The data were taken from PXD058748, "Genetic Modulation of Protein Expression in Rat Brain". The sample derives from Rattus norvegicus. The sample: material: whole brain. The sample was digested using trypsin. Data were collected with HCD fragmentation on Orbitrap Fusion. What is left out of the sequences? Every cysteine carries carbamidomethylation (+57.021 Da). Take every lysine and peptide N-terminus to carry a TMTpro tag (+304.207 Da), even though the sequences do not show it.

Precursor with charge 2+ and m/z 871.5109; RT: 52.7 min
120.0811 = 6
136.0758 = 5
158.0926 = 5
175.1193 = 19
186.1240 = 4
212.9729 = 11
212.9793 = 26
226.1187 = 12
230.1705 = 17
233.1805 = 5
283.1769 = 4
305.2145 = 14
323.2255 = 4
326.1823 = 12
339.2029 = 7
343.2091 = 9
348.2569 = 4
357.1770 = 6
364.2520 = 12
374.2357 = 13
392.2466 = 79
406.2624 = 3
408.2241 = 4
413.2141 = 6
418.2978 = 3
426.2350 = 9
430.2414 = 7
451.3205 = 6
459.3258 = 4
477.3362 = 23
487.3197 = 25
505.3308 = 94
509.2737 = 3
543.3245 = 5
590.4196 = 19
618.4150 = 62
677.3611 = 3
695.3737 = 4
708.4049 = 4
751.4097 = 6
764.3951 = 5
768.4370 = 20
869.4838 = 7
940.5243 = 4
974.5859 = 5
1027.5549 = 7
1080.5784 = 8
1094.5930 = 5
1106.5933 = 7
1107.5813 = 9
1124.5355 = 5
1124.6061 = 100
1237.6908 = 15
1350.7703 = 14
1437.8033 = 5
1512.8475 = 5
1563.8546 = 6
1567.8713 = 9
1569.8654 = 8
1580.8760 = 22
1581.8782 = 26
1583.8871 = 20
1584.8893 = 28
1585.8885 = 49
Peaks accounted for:
1124.6061: y11+
505.3308: b2+
392.2466: b1+
618.4150: b3+
487.3197: b2-H2O+
477.3362: a2+
768.4370: y7+
590.4196: a3+
175.1193: y1+
1237.6908: y12+
1350.7703: y13+
305.2145: whole tag
326.1823: y3-NH3+
226.1187: int. PQ
364.2520: a1+
1107.5813: y11-NH3+
426.2350: int. PQLS
343.2091: y3+
339.2029: int. PQL
430.2414: y4+
869.4838: y8+
1027.5549: y10+
1106.5933: y11-H2O+
357.1770: int. PSAT
751.4097: y7-NH3+
413.2141: y4-NH3+
974.5859: b7+
158.0926: y1-NH3+
543.3245: y5+
940.5243: y9+
Match: SLIPSATPQLSPAR
P(correct): 0.99
Formula: C71[13C]7H133N19[15N]2O23
Calculated monoisotopic mass: 1741.0059 Da
Precursor mass error: +0.8 ppm
Matched intensity: 65%
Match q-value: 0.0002
From protein: Proline rich 36 (Prr36, D3ZUH5)
Residues: 254-267
Taxon: Rattus norvegicus
Precursor neutral mass: 1741.007 Da
Residues whose order the peaks leave open: P8-Q9, P12-A13